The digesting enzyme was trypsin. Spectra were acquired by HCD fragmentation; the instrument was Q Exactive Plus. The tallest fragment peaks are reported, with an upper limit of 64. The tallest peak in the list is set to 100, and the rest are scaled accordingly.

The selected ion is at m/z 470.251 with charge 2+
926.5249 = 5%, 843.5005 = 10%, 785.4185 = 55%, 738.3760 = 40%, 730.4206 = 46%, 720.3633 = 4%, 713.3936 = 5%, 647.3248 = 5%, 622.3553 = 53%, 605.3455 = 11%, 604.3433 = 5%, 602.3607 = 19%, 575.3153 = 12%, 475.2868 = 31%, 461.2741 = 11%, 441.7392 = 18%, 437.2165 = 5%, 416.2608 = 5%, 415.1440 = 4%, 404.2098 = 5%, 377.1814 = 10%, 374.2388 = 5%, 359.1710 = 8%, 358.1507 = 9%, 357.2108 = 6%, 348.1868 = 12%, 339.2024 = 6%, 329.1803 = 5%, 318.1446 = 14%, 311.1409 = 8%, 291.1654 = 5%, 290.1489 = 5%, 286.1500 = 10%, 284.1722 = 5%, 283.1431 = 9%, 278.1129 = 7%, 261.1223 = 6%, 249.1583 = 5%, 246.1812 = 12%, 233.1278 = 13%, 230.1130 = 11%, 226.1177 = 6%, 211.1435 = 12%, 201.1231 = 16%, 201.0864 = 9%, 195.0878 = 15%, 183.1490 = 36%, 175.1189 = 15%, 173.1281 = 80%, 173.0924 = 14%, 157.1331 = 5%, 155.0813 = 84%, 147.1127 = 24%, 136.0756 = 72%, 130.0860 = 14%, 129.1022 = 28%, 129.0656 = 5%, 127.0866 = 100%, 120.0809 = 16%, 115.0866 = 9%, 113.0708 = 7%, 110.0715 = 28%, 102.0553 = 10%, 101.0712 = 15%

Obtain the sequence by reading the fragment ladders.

The 2+ precursor at m/z 470.251 corresponds to a neutral mass of 938.487 Da.

In the y series, reading runs from the C-terminus and begins at water plus a proton (19.018):
y1 147.1127: +128.0949 = K
y2 246.1812: +99.0685 = V
y3 374.2388: +128.0576 = Q
y4 475.2868: +101.0480 = T
y5 622.3553: +147.0685 = F
y6 785.4185: +163.0632 = Y
Spacing between the final y ion and MH+: 154.08 = perhaps G + P (order unknown)

b series, read from the N-terminus, starting from a proton (1.007):
b2 155.0813: +154.0740 = perhaps G + P (order unknown)
b3 318.1446: +163.0633 = Y

That gives <154.0740>YFTQVK; these steps do not settle the rest.

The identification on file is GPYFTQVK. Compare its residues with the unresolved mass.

- GP: calculated 154.074, observed 154.0740
Total: 938.486 Da calculated, 938.487 Da from the precursor.

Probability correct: 99%
Assignments: y(1) +K (147.1127) | y(2) +V (246.1812) | y(3) +Q (374.2388) | y(4) +T (475.2868) | y(5) +F (622.3553) | y(6) +Y (785.4185) | y(7)^2 +P (441.7392) | b(2) +GP (155.0813) | b(3) +Y (318.1446) | y(1)-H2O (129.1022) | y(1)-NH3 (130.0860) | y(3)-NH3 (357.2108) | y(5)-H2O (604.3433) | a(2) (127.0866) | a(3) (290.1489) | TQ internal (230.1130) | PY-CO internal (233.1278) | PY internal (261.1223) | YF-CO internal (283.1431) | YF internal (311.1409) | TQV internal (329.1803) | FTQ-H2O internal (359.1710) | FTQ internal (377.1814) | imm(Q) (101.0712) | imm(F) (120.0809) | imm(Y) (136.0756)
Likely also present: SLYNLGGSK, charge 2, m/z 469.75; its peaks: b(2) (201.1231) | y(3) (291.1654) | y(4) (348.1868) | y(5) (461.2741) | y(6) (575.3153) | y(7) (738.3760)